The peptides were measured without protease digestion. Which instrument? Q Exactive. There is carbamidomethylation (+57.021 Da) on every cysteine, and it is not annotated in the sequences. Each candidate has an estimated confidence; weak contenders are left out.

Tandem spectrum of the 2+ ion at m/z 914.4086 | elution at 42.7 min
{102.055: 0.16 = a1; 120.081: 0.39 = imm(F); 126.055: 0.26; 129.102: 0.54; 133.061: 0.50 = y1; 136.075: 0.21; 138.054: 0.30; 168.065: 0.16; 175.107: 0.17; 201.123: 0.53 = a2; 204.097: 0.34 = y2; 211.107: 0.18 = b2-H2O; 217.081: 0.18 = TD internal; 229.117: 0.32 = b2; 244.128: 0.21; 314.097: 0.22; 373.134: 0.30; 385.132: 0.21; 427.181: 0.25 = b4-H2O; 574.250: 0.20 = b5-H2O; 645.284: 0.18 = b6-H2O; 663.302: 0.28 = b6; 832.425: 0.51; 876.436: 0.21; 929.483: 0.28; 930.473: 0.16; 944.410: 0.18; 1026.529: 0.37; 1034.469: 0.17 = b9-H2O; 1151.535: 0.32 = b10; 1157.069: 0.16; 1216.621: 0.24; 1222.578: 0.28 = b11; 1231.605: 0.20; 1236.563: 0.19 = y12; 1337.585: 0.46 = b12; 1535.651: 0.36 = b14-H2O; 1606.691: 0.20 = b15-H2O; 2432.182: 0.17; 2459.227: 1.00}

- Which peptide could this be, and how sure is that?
  EVTDFAKTCVADESAAN
Certainty: 99%

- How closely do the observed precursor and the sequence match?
  Calculated m/z 914.4069 implies an error of +1.9 ppm.